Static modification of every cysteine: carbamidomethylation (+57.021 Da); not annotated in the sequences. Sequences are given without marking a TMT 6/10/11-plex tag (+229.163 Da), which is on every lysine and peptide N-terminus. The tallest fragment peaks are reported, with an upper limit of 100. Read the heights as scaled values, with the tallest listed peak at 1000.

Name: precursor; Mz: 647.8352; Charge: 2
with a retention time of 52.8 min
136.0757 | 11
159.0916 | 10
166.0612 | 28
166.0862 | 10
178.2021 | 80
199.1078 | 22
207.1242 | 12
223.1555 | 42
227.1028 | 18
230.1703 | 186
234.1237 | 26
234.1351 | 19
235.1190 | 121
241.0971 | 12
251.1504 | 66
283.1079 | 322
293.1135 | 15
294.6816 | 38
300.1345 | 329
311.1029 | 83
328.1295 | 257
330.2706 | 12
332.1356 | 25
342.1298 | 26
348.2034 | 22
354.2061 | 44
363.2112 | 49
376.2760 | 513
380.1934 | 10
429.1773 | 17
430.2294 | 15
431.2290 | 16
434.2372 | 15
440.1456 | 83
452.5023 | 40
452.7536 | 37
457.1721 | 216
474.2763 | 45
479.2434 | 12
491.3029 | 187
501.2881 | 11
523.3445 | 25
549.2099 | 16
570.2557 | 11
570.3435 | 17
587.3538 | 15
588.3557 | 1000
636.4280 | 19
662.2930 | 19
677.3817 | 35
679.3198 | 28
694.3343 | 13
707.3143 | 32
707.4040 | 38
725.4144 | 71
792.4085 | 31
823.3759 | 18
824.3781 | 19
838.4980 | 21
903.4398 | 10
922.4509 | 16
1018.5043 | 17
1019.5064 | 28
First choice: unassigned
Precursor neutral mass: 1293.656 Da

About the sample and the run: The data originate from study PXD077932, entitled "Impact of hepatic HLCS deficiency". The sample derives from Mus musculus. Conditions of this sample: run type: fraction series; material: liver; genotype: Hlcs floxed; time: 24 h fasted; tmt mix: eGFP-injected control and iCre-injected Hlcs liver knockout; fraction: 4. The enzyme used for digestion was trypsin. Instrument = Orbitrap Fusion Lumos; fragmentation = HCD.